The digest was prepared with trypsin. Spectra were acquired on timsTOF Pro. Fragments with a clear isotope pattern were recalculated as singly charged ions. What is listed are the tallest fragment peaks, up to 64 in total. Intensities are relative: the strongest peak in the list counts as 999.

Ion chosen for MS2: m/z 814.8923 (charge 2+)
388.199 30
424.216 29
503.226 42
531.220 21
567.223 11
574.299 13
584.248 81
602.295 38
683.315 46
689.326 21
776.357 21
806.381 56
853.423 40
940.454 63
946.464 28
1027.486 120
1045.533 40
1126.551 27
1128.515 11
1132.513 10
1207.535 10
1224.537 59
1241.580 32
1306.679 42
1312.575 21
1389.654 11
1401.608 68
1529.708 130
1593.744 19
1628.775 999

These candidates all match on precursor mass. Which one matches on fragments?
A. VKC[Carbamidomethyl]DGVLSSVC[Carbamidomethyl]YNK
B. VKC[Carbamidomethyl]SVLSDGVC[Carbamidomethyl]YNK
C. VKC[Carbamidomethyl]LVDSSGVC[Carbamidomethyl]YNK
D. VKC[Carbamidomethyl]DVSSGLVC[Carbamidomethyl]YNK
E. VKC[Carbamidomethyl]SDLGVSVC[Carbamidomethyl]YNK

Chosen: D (VKC[Carbamidomethyl]DVSSGLVC[Carbamidomethyl]YNK). Looking at matched b and y ions, we get 11 for A, 10 for B, 10 for C, 17 for D and 9 for E.

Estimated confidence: confident
Matched peaks: 424.216 is y3 | 584.248 is y4 | 683.315 is y5 | 853.423 is y7 | 940.454 is y8 | 1027.486 is y9 | 1126.551 is y10 | 1241.580 is y11 | 1401.608 is y12 | 1529.708 is y13 | 388.199 is b3 | 503.226 is b4 | 602.295 is b5 | 689.326 is b6 | 776.357 is b7 | 946.464 is b9 | 1045.533 is b10 | 567.223 is y4-17 | 574.299 is a5 | 806.381 is parent-17(2+) | 1628.775 is parent